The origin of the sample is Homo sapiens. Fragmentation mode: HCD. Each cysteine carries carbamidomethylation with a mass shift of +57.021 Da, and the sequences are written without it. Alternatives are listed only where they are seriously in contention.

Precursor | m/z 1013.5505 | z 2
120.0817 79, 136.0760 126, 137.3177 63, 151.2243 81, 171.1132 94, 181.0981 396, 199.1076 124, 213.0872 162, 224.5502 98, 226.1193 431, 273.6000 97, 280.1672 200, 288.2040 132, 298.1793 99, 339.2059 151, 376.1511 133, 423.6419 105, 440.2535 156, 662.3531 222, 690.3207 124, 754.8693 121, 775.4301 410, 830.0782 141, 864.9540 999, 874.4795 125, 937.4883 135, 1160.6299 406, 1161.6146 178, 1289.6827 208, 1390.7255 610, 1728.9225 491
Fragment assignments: 171.1132 a2; 181.0981 b2-H2O; 199.1076 b2; 226.1193 int. PQ; 280.1672 b3-H2O; 288.2040 y2; 298.1793 b3; 339.2059 int. PQL; 440.2535 int. PQLT; 662.3531 y6; 775.4301 y7; 864.9540 y16^2; 937.4883 b9; 1160.6299 y11; 1289.6827 y12; 1390.7255 y13; 1728.9225 y16
Proposed sequence: PTVPQLTEASQVLSASEIR (0.99)
Mods: none; Calculated mass: 2025.0742 Da; Explained intensity: 76%; Bond coverage: 9 of 18; Source protein: TLD domain-containing protein 2 (TLDC2, A0PJX2); Protein's organism: Homo sapiens